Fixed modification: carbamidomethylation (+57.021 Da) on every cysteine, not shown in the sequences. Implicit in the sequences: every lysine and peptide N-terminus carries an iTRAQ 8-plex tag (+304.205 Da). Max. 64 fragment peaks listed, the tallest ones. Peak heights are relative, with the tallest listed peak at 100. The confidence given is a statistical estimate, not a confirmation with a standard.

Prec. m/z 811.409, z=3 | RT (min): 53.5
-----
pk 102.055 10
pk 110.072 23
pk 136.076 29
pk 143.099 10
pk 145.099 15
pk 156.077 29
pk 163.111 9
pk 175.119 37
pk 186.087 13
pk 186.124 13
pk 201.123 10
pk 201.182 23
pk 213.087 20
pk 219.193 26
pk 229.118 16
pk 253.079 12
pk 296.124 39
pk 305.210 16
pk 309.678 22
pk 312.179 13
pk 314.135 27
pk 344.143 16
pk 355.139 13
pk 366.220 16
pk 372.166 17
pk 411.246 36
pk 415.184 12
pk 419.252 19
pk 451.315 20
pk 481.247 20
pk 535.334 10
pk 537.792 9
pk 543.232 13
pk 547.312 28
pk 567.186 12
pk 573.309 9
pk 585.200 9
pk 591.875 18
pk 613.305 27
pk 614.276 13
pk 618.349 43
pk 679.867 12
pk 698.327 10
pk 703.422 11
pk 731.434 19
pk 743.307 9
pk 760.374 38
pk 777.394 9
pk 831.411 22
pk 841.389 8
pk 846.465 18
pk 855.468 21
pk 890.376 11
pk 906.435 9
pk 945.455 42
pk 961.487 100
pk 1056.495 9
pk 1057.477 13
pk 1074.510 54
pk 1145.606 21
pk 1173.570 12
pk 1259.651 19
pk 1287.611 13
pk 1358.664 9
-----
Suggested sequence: NQALDDLANVENAFSDVHR, 0.99
Matched intensity: 55%
Bond coverage: 17 of 18
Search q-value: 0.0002
Residues whose order the peaks leave open: S15-D16
Ions assigned:
-----
pk 102.055 10 imm(E)
pk 110.072 23 imm(H)
pk 136.076 29 none
pk 143.099 10 none
pk 145.099 15 none
pk 156.077 29 none
pk 163.111 9 none
pk 175.119 37 y1
pk 186.087 13 int AN
pk 186.124 13 none
pk 201.123 10 int LD-CO
pk 201.182 23 none
pk 213.087 20 none
pk 219.193 26 none
pk 229.118 16 int LD
pk 253.079 12 none
pk 296.124 39 none
pk 305.210 16 none
pk 309.678 22 none
pk 312.179 13 y2
pk 314.135 27 none
pk 344.143 16 int LDD
pk 355.139 13 none
pk 366.220 16 none
pk 372.166 17 none
pk 411.246 36 y3
pk 415.184 12 int ALDD
pk 419.252 19 b1
pk 451.315 20 none
pk 481.247 20 none
pk 535.334 10 none
pk 537.792 9 none
pk 543.232 13 none
pk 547.312 28 b2
pk 567.186 12 none
pk 573.309 9 none
pk 585.200 9 none
pk 591.875 18 none
pk 613.305 27 y5
pk 614.276 13 none
pk 618.349 43 b3
pk 679.867 12 none
pk 698.327 10 none
pk 703.422 11 none
pk 731.434 19 b4
pk 743.307 9 none
pk 760.374 38 y6
pk 777.394 9 none
pk 831.411 22 y7
pk 841.389 8 none
pk 846.465 18 b5
pk 855.468 21 none
pk 890.376 11 none
pk 906.435 9 none
pk 945.455 42 y8
pk 961.487 100 b6
pk 1056.495 9 y9-H2O
pk 1057.477 13 y9-NH3
pk 1074.510 54 y9
pk 1145.606 21 b8
pk 1173.570 12 y10
pk 1259.651 19 b9
pk 1287.611 13 y11
pk 1358.664 9 y12
-----

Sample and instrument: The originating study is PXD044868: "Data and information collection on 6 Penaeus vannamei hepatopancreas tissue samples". The sample was prepared from Penaeus vannamei. Recorded for this sample: material: hepatopancreas; treatment: white spot syndrome virus infection; time: 12 h post infection. The proteins had been digested by trypsin. Instrument | Q Exactive HF.